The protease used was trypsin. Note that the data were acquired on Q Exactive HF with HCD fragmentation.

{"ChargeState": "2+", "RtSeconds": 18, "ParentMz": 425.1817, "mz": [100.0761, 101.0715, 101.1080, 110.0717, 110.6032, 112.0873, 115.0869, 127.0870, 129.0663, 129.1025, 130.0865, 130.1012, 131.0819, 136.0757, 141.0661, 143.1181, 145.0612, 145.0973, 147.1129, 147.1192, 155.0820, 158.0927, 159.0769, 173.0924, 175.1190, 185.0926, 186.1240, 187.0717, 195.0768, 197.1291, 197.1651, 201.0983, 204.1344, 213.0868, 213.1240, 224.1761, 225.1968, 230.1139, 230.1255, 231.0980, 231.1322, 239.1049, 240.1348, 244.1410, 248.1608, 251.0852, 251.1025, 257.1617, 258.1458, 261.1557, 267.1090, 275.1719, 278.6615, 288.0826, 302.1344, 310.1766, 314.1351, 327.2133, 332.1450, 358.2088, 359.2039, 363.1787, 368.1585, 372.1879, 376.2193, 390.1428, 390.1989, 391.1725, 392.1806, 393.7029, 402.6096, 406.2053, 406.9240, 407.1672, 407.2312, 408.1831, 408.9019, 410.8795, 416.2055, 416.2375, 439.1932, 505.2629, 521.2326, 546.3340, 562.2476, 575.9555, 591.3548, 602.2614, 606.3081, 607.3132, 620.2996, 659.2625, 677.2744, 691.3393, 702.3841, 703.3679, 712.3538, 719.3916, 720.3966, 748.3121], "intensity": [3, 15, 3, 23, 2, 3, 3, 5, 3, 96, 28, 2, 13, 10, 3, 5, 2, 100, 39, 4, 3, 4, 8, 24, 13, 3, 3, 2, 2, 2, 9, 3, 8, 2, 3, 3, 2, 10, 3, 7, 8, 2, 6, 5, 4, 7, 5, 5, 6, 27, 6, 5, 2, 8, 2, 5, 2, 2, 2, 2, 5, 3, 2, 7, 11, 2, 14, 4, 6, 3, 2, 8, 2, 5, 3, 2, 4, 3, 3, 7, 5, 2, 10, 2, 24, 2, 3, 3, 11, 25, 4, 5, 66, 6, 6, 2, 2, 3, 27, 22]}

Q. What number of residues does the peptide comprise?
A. Peptide length = 9 residues.

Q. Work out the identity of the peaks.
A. 147.1129 y1+ +K | 204.1344 y2+ +G | 261.1557 y3+ +G | 390.1989 y4+ +E | 562.2476 y6+ +GD | 677.2744 y7+ +D | 748.3121 y8+ +A | 173.0924 b2+ +TA | 129.1025 y1-H2O+ | 130.0865 y1-NH3+ | 186.1240 y2-H2O+ | 372.1879 y4-H2O+ | 659.2625 y7-H2O+ | 155.0820 b2-H2O+ | 145.0973 a2+ | 159.0769 int AD-CO | 187.0717 int AD | 288.0826 int DGD | 101.1080 K immonium

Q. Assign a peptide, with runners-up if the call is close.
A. TADGDEGGK
Confidence in the match: firm, 99%
Other contenders: nothing close
Looks chimeric with: KLTETQK (2+, m/z 424.25): 275.1719 y2+ | 376.2193 y3+ | 505.2629 y4+ | 606.3081 y5+ | 719.3916 y6+